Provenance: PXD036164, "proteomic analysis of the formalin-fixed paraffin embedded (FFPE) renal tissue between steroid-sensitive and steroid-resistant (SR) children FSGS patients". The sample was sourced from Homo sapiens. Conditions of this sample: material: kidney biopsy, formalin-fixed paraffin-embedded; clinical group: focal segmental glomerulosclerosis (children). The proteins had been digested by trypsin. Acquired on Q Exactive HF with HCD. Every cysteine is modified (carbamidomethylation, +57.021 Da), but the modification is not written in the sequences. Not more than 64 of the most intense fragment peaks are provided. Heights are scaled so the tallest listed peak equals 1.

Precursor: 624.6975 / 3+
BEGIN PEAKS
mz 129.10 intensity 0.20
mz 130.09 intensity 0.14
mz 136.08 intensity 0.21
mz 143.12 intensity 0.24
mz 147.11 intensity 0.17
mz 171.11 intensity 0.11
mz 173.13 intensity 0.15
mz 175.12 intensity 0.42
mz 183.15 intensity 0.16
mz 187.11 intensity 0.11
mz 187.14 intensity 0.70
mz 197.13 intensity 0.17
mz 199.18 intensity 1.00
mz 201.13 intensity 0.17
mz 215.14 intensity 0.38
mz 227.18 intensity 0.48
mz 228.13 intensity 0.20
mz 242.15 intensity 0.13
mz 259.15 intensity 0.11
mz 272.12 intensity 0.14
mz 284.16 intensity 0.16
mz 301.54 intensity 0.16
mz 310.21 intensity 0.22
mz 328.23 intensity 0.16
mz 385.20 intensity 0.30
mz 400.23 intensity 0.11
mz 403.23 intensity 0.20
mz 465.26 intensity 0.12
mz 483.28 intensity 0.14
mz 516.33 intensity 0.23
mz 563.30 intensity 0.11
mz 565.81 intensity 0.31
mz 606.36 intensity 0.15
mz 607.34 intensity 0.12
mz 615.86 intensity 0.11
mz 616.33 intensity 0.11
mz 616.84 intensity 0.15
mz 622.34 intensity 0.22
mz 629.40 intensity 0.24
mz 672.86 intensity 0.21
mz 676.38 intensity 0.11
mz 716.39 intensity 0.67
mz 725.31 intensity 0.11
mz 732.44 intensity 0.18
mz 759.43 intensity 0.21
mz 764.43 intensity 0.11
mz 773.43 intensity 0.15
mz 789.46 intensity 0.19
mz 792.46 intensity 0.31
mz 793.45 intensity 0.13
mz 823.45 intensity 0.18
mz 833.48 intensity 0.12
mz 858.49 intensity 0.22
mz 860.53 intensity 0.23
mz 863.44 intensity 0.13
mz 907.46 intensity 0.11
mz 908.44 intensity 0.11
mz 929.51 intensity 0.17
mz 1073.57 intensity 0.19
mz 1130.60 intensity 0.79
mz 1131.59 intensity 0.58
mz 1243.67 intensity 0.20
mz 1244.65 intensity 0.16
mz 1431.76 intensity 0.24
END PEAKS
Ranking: {"ILTISTLGGSHYLLLDR": "99%"}
Formula: C85H142N22O25; Calculated mass: 1871.0516 Da; Precursor mass error: +10.2 ppm; Matched intensity: 60%; Backbone bonds with an ion: 12 of 16; From protein: UDP-glucuronosyltransferase 3A1 (UGT3A1, Q6NUS8); Taxon: Homo sapiens; Precursor neutral mass: 1871.071 Da; Residues the ladder does not order: G9-S10, L15-D16
Fragment ions:
- 136.08: immonium Y
- 143.12: internal-LG-CO
- 171.11: internal-LG
- 173.13: internal-IS-CO
- 175.12: y1
- 187.14: internal-LT-CO
- 197.13: internal-LT-H2O
- 199.18: a2
- 201.13: internal-IS
- 215.14: internal-LT
- 227.18: b2
- 228.13: internal-LGG
- 310.21: b3-H2O
- 328.23: b3
- 403.23: y3
- 465.26: y7++
- 565.81: y10++
- 622.34: b12++
- 629.40: b6
- 672.86: y12++
- 716.39: y13++
- 792.46: y6
- 823.45: y15++
- 929.51: y7
- 1073.57: y9
- 1130.60: y10
- 1243.67: b12
- 1431.76: y13